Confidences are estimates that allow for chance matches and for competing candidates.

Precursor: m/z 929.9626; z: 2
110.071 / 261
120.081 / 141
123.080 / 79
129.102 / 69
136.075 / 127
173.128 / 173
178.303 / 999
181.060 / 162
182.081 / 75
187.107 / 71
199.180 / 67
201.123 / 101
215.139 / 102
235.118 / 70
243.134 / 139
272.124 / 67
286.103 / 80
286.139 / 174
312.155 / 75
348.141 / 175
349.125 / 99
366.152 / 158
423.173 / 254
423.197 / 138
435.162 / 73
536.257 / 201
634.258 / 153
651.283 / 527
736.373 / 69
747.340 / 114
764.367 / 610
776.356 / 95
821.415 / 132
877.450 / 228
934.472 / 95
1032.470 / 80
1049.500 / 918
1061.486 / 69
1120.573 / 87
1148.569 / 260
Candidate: NNHGIDILGDVIESSLY [99%]
PTMs: none; Theoretical neutral mass: 1857.9109 Da; Error: -0.1 ppm; Cleavages seen: 10 of 16; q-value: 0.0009; Source protein: Tyrosinase copper-binding domain-containing protein (O3P69_015327, A0AAW0T520); Species: Scylla paramamosain; Precursor neutral mass: 1857.911 Da; Termini: one end was not made by the enzyme; Order not shown by the fragments: N1-H3, I12-L16
Annotation:
110.071 / 261 [imm H]
120.081 / 141 [?]
123.080 / 79 [?]
129.102 / 69 [?]
136.075 / 127 [imm Y]
173.128 / 173 [SL-CO internal]
178.303 / 999 [?]
181.060 / 162 [?]
182.081 / 75 [y1]
187.107 / 71 [?]
199.180 / 67 [?]
201.123 / 101 [SL internal]
215.139 / 102 [IE-CO internal]
235.118 / 70 [?]
243.134 / 139 [IE internal]
272.124 / 67 [GDV internal]
286.103 / 80 [?]
286.139 / 174 [GID internal]
312.155 / 75 [?]
348.141 / 175 [b3-H2O]
349.125 / 99 [b3-NH3]
366.152 / 158 [b3]
423.173 / 254 [b4]
423.197 / 138 [HGID internal]
435.162 / 73 [?]
536.257 / 201 [b5]
634.258 / 153 [b6-NH3]
651.283 / 527 [b6]
736.373 / 69 [a7]
747.340 / 114 [b7-NH3]
764.367 / 610 [b7]
776.356 / 95 [?]
821.415 / 132 [?]
877.450 / 228 [b8]
934.472 / 95 [b9]
1032.470 / 80 [b10-NH3]
1049.500 / 918 [b10]
1061.486 / 69 [?]
1120.573 / 87 [a11]
1148.569 / 260 [b11]

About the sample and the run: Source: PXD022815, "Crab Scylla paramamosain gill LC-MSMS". Origin (species): Scylla paramamosain. The peptides come from proteins digested with trypsin. Fragmentation: HCD; instrument: Orbitrap Fusion Lumos.